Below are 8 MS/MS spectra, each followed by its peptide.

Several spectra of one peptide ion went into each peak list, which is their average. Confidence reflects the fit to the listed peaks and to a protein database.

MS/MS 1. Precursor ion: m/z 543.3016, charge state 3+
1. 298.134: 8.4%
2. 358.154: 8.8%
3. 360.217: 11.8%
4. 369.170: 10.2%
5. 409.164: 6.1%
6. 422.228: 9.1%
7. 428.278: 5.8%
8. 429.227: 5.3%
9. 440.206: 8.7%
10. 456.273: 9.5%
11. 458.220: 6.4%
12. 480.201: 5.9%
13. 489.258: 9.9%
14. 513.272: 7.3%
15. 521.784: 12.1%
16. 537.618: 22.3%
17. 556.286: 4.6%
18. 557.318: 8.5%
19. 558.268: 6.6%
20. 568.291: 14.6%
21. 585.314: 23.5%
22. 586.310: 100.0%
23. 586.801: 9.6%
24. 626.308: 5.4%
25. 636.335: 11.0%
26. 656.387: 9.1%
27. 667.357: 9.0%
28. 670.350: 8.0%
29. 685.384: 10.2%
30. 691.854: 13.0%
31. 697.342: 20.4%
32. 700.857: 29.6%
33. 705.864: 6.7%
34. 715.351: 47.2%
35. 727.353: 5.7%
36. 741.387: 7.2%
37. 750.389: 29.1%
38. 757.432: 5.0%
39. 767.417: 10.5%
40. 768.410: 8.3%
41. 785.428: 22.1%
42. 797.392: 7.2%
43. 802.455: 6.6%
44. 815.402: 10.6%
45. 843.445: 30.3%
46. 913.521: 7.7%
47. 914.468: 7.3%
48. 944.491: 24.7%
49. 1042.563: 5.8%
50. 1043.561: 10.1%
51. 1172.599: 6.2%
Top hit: KVEVEVTKEPEAAAK
Est. probability: 99%
Labelled peaks:
1. 298.134: 8.4% (int PEA)
2. 358.154: 8.8% (int EVE)
3. 360.217: 11.8% (y4)
4. 369.170: 10.2% (int PEAA)
5. 409.164: 6.1% (?)
6. 422.228: 9.1% (y8++)
7. 428.278: 5.8% (a4)
8. 429.227: 5.3% (int VEVT)
9. 440.206: 8.7% (int PEAAA)
10. 456.273: 9.5% (b4)
11. 458.220: 6.4% (?)
12. 480.201: 5.9% (?)
13. 489.258: 9.9% (y5)
14. 513.272: 7.3% (b9-NH3++)
15. 521.784: 12.1% (b9++)
16. 537.618: 22.3% (precursor-NH3+++)
17. 556.286: 4.6% (?)
18. 557.318: 8.5% (a5)
19. 558.268: 6.6% (?)
20. 568.291: 14.6% (b5-NH3)
21. 585.314: 23.5% (b5)
22. 586.310: 100.0% (y6)
23. 586.801: 9.6% (y11++)
24. 626.308: 5.4% (?)
25. 636.335: 11.0% (y12++)
26. 656.387: 9.1% (?)
27. 667.357: 9.0% (b6-NH3)
28. 670.350: 8.0% (b12++)
29. 685.384: 10.2% (?)
30. 691.854: 13.0% (y13-H2O++)
31. 697.342: 20.4% (y7-H2O)
32. 700.857: 29.6% (y13++)
33. 705.864: 6.7% (b13++)
34. 715.351: 47.2% (y7)
35. 727.353: 5.7% (?)
36. 741.387: 7.2% (b14++)
37. 750.389: 29.1% (y14++)
38. 757.432: 5.0% (a7)
39. 767.417: 10.5% (b7-H2O)
40. 768.410: 8.3% (b7-NH3)
41. 785.428: 22.1% (b7)
42. 797.392: 7.2% (?)
43. 802.455: 6.6% (?)
44. 815.402: 10.6% (?)
45. 843.445: 30.3% (y8)
46. 913.521: 7.7% (b8)
47. 914.468: 7.3% (?)
48. 944.491: 24.7% (y9)
49. 1042.563: 5.8% (b9)
50. 1043.561: 10.1% (y10)
51. 1172.599: 6.2% (y11)

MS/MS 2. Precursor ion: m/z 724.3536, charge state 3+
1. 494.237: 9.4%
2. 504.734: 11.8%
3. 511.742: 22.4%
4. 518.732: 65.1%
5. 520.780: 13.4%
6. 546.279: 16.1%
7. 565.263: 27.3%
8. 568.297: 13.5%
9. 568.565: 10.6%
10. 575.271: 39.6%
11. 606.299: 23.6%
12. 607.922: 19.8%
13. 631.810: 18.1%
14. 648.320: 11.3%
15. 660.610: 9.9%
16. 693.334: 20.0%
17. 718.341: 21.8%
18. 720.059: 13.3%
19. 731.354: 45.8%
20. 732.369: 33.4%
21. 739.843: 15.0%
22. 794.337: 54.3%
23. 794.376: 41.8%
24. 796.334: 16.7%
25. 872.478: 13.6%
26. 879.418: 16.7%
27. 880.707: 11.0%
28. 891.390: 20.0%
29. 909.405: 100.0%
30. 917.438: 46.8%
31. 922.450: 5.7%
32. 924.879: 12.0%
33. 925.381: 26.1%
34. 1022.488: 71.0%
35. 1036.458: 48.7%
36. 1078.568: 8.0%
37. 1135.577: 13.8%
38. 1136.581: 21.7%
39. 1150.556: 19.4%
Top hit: HELGQDNIEILDTSGSEVSK
Est. probability: 90%
Labelled peaks:
1. 494.237: 9.4% (?)
2. 504.734: 11.8% (?)
3. 511.742: 22.4% (y10++)
4. 518.732: 65.1% (b9++)
5. 520.780: 13.4% (?)
6. 546.279: 16.1% (?)
7. 565.263: 27.3% (b5)
8. 568.297: 13.5% (y11++)
9. 568.565: 10.6% (?)
10. 575.271: 39.6% (b10++)
11. 606.299: 23.6% (y6)
12. 607.922: 19.8% (?)
13. 631.810: 18.1% (b11++)
14. 648.320: 11.3% (?)
15. 660.610: 9.9% (?)
16. 693.334: 20.0% (y7)
17. 718.341: 21.8% (precursor-H2O+++)
18. 720.059: 13.3% (?)
19. 731.354: 45.8% (b13-NH3++)
20. 732.369: 33.4% (?)
21. 739.843: 15.0% (b13++)
22. 794.337: 54.3% (b7)
23. 794.376: 41.8% (y8)
24. 796.334: 16.7% (?)
25. 872.478: 13.6% (?)
26. 879.418: 16.7% (?)
27. 880.707: 11.0% (?)
28. 891.390: 20.0% (y9-H2O)
29. 909.405: 100.0% (y9)
30. 917.438: 46.8% (?)
31. 922.450: 5.7% (?)
32. 924.879: 12.0% (?)
33. 925.381: 26.1% (?)
34. 1022.488: 71.0% (y10)
35. 1036.458: 48.7% (b9)
36. 1078.568: 8.0% (?)
37. 1135.577: 13.8% (y11)
38. 1136.581: 21.7% (?)
39. 1150.556: 19.4% (?)

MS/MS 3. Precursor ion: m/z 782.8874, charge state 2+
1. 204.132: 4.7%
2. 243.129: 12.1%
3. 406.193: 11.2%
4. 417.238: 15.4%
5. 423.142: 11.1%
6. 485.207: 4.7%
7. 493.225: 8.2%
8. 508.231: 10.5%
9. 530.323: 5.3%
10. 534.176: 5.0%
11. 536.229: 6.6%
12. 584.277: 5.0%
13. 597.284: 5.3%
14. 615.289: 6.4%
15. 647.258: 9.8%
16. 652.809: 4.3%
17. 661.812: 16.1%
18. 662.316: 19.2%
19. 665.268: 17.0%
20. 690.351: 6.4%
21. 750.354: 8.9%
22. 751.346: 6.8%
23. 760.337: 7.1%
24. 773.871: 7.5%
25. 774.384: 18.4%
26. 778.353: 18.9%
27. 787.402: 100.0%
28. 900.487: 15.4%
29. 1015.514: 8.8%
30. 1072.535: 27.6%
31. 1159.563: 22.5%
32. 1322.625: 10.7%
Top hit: LEYSGDLPC[Carbamidomethyl]INVGK
Est. probability: 99%
Labelled peaks:
1. 204.132: 4.7% (y2)
2. 243.129: 12.1% (b2)
3. 406.193: 11.2% (b3)
4. 417.238: 15.4% (y4)
5. 423.142: 11.1% (int YSGD)
6. 485.207: 4.7% (int PC[Carbamidomethyl]IN)
7. 493.225: 8.2% (b4)
8. 508.231: 10.5% (?)
9. 530.323: 5.3% (y5)
10. 534.176: 5.0% (?)
11. 536.229: 6.6% (?)
12. 584.277: 5.0% (int PC[Carbamidomethyl]INV)
13. 597.284: 5.3% (?)
14. 615.289: 6.4% (?)
15. 647.258: 9.8% (b6-H2O)
16. 652.809: 4.3% (y12-H2O++)
17. 661.812: 16.1% (y12++)
18. 662.316: 19.2% (y12++ isotope)
19. 665.268: 17.0% (b6)
20. 690.351: 6.4% (y6)
21. 750.354: 8.9% (a7)
22. 751.346: 6.8% (a7 isotope)
23. 760.337: 7.1% (b7-H2O)
24. 773.871: 7.5% (precursor-H2O++)
25. 774.384: 18.4% (?)
26. 778.353: 18.9% (b7)
27. 787.402: 100.0% (y7)
28. 900.487: 15.4% (y8)
29. 1015.514: 8.8% (y9)
30. 1072.535: 27.6% (y10)
31. 1159.563: 22.5% (y11)
32. 1322.625: 10.7% (y12)

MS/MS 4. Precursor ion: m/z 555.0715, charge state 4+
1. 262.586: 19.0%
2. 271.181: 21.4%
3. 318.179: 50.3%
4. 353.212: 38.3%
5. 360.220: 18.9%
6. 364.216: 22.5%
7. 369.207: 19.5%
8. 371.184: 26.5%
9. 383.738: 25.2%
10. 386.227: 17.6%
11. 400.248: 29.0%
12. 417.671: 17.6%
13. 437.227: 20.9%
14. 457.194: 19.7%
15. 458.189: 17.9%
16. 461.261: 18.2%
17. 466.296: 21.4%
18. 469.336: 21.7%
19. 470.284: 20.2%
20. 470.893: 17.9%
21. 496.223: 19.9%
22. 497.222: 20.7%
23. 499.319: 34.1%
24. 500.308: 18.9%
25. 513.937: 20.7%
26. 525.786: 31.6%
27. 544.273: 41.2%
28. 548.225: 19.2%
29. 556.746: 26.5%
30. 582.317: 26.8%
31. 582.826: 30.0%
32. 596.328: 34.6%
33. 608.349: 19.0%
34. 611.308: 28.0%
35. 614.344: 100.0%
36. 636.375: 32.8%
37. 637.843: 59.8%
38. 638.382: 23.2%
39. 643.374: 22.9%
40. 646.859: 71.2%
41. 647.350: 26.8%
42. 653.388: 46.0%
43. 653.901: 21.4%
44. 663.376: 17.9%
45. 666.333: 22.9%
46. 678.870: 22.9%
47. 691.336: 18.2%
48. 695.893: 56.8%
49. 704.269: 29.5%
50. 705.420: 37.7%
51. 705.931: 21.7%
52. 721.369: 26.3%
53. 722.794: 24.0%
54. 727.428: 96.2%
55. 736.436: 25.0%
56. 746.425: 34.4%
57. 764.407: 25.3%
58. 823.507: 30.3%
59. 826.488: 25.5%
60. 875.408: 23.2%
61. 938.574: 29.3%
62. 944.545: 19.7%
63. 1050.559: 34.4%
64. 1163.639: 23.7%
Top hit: KVESGLIVVQ[Deamidated]LEWVHVPGVK
Est. probability: 99%
Labelled peaks:
1. 262.586: 19.0% (?)
2. 271.181: 21.4% (?)
3. 318.179: 50.3% (?)
4. 353.212: 38.3% (int VPGV)
5. 360.220: 18.9% (?)
6. 364.216: 22.5% (b7++)
7. 369.207: 19.5% (?)
8. 371.184: 26.5% (?)
9. 383.738: 25.2% (?)
10. 386.227: 17.6% (?)
11. 400.248: 29.0% (y4)
12. 417.671: 17.6% (?)
13. 437.227: 20.9% (?)
14. 457.194: 19.7% (?)
15. 458.189: 17.9% (?)
16. 461.261: 18.2% (y8++)
17. 466.296: 21.4% (?)
18. 469.336: 21.7% (?)
19. 470.284: 20.2% (?)
20. 470.893: 17.9% (?)
21. 496.223: 19.9% (?)
22. 497.222: 20.7% (?)
23. 499.319: 34.1% (y5)
24. 500.308: 18.9% (?)
25. 513.937: 20.7% (?)
26. 525.786: 31.6% (y9++)
27. 544.273: 41.2% (?)
28. 548.225: 19.2% (?)
29. 556.746: 26.5% (?)
30. 582.317: 26.8% (y10++)
31. 582.826: 30.0% (y10++ isotope)
32. 596.328: 34.6% (b6-H2O)
33. 608.349: 19.0% (?)
34. 611.308: 28.0% (?)
35. 614.344: 100.0% (b6)
36. 636.375: 32.8% (y6)
37. 637.843: 59.8% (y11-H2O++)
38. 638.382: 23.2% (?)
39. 643.374: 22.9% (?)
40. 646.859: 71.2% (y11++)
41. 647.350: 26.8% (y11++ isotope)
42. 653.388: 46.0% (?)
43. 653.901: 21.4% (?)
44. 663.376: 17.9% (?)
45. 666.333: 22.9% (?)
46. 678.870: 22.9% (?)
47. 691.336: 18.2% (?)
48. 695.893: 56.8% (?)
49. 704.269: 29.5% (?)
50. 705.420: 37.7% (?)
51. 705.931: 21.7% (?)
52. 721.369: 26.3% (?)
53. 722.794: 24.0% (?)
54. 727.428: 96.2% (b7)
55. 736.436: 25.0% (?)
56. 746.425: 34.4% (?)
57. 764.407: 25.3% (?)
58. 823.507: 30.3% (?)
59. 826.488: 25.5% (b8)
60. 875.408: 23.2% (?)
61. 938.574: 29.3% (?)
62. 944.545: 19.7% (?)
63. 1050.559: 34.4% (y9)
64. 1163.639: 23.7% (y10)

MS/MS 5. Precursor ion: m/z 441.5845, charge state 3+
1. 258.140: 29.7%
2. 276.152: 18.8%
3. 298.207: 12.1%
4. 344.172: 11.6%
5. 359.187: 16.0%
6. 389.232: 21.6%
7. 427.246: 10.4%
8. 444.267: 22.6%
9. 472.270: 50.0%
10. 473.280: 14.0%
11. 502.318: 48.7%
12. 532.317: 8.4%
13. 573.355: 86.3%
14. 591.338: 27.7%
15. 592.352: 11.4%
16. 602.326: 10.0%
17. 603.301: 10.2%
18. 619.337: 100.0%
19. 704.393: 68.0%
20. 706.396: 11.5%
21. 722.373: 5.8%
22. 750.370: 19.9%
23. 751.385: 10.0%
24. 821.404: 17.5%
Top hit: KTELFMALIEK
Est. probability: 99%
Labelled peaks:
1. 258.140: 29.7% (y2-H2O)
2. 276.152: 18.8% (y2)
3. 298.207: 12.1% (int ALI)
4. 344.172: 11.6% (int TEL)
5. 359.187: 16.0% (b3)
6. 389.232: 21.6% (y3)
7. 427.246: 10.4% (int ALIE)
8. 444.267: 22.6% (?)
9. 472.270: 50.0% (b4)
10. 473.280: 14.0% (b4 isotope)
11. 502.318: 48.7% (y4)
12. 532.317: 8.4% (?)
13. 573.355: 86.3% (y5)
14. 591.338: 27.7% (a5)
15. 592.352: 11.4% (?)
16. 602.326: 10.0% (?)
17. 603.301: 10.2% (?)
18. 619.337: 100.0% (b5)
19. 704.393: 68.0% (y6)
20. 706.396: 11.5% (?)
21. 722.373: 5.8% (a6)
22. 750.370: 19.9% (b6)
23. 751.385: 10.0% (b6 isotope)
24. 821.404: 17.5% (b7)

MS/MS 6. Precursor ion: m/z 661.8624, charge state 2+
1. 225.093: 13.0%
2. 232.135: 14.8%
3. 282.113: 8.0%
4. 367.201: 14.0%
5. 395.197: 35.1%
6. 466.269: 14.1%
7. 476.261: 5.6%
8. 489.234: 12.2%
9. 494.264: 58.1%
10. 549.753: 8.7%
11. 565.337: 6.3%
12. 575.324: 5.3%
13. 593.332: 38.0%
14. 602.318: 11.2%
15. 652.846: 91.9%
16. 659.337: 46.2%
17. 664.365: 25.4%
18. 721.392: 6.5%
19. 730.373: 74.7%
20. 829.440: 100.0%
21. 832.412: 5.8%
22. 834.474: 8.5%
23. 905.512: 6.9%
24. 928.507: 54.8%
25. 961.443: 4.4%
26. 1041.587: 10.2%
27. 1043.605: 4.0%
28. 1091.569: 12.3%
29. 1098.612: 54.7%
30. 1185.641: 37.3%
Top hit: HSGLVVAGLAADGR
Est. probability: 99%
Labelled peaks:
1. 225.093: 13.0% (b2)
2. 232.135: 14.8% (y2)
3. 282.113: 8.0% (b3)
4. 367.201: 14.0% (a4)
5. 395.197: 35.1% (b4)
6. 466.269: 14.1% (a5)
7. 476.261: 5.6% (?)
8. 489.234: 12.2% (y5)
9. 494.264: 58.1% (b5)
10. 549.753: 8.7% (?)
11. 565.337: 6.3% (a6)
12. 575.324: 5.3% (b6-H2O)
13. 593.332: 38.0% (b6)
14. 602.318: 11.2% (y6)
15. 652.846: 91.9% (precursor-H2O++)
16. 659.337: 46.2% (y7)
17. 664.365: 25.4% (b7)
18. 721.392: 6.5% (b8)
19. 730.373: 74.7% (y8)
20. 829.440: 100.0% (y9)
21. 832.412: 5.8% (?)
22. 834.474: 8.5% (b9)
23. 905.512: 6.9% (b10)
24. 928.507: 54.8% (y10)
25. 961.443: 4.4% (?)
26. 1041.587: 10.2% (y11)
27. 1043.605: 4.0% (?)
28. 1091.569: 12.3% (b12)
29. 1098.612: 54.7% (y12)
30. 1185.641: 37.3% (y13)

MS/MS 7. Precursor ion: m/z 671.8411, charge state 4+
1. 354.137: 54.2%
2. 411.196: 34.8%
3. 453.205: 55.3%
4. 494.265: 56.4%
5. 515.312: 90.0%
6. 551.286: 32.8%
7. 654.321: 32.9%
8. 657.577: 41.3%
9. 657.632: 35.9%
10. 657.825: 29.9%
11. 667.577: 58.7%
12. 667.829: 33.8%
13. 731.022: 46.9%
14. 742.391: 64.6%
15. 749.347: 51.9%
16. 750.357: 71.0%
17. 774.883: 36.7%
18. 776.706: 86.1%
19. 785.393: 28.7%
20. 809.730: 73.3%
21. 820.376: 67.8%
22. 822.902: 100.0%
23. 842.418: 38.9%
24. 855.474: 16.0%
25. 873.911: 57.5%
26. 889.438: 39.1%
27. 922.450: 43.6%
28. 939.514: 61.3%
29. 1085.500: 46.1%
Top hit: GTVVHGPHGPTPTSQYEHSSIPATVK
Est. probability: 90%
Labelled peaks:
1. 354.137: 54.2% (int EHS)
2. 411.196: 34.8% (?)
3. 453.205: 55.3% (?)
4. 494.265: 56.4% (b5)
5. 515.312: 90.0% (y5)
6. 551.286: 32.8% (b6)
7. 654.321: 32.9% (b14-H2O++)
8. 657.577: 41.3% (y25++++)
9. 657.632: 35.9% (?)
10. 657.825: 29.9% (y25++++ isotope)
11. 667.577: 58.7% (precursor-NH3++++)
12. 667.829: 33.8% (precursor-NH3++++ isotope)
13. 731.022: 46.9% (y21+++)
14. 742.391: 64.6% (?)
15. 749.347: 51.9% (?)
16. 750.357: 71.0% (?)
17. 774.883: 36.7% (?)
18. 776.706: 86.1% (y22+++)
19. 785.393: 28.7% (b8)
20. 809.730: 73.3% (y23+++)
21. 820.376: 67.8% (?)
22. 822.902: 100.0% (y15++)
23. 842.418: 38.9% (b9)
24. 855.474: 16.0% (?)
25. 873.911: 57.5% (?)
26. 889.438: 39.1% (?)
27. 922.450: 43.6% (?)
28. 939.514: 61.3% (y9)
29. 1085.500: 46.1% (b21++)

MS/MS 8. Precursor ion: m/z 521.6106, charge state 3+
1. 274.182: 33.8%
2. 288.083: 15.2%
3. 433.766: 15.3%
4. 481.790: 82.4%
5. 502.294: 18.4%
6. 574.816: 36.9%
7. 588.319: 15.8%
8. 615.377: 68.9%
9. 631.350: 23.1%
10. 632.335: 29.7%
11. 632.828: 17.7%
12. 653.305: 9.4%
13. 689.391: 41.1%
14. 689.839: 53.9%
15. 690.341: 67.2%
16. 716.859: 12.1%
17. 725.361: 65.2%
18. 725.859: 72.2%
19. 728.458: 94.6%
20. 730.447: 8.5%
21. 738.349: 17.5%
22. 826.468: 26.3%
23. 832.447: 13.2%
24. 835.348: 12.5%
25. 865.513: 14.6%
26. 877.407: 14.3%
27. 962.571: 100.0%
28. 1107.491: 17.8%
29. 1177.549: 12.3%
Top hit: LADDGEPHLLLDVR
Est. probability: 99%
Labelled peaks:
1. 274.182: 33.8% (y2)
2. 288.083: 15.2% (int DDG)
3. 433.766: 15.3% (?)
4. 481.790: 82.4% (y8++)
5. 502.294: 18.4% (y4)
6. 574.816: 36.9% (y10++)
7. 588.319: 15.8% (?)
8. 615.377: 68.9% (y5)
9. 631.350: 23.1% (?)
10. 632.335: 29.7% (y11++)
11. 632.828: 17.7% (y11++ isotope)
12. 653.305: 9.4% (?)
13. 689.391: 41.1% (int PHLLLD)
14. 689.839: 53.9% (y12++)
15. 690.341: 67.2% (y12++ isotope)
16. 716.859: 12.1% (y13-NH3++)
17. 725.361: 65.2% (y13++)
18. 725.859: 72.2% (y13++ isotope)
19. 728.458: 94.6% (y6)
20. 730.447: 8.5% (?)
21. 738.349: 17.5% (?)
22. 826.468: 26.3% (?)
23. 832.447: 13.2% (?)
24. 835.348: 12.5% (b8)
25. 865.513: 14.6% (y7)
26. 877.407: 14.3% (?)
27. 962.571: 100.0% (y8)
28. 1107.491: 17.8% (?)
29. 1177.549: 12.3% (?)

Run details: The sample analysed here came from Zea mays. MS2 fragmentation method: CID.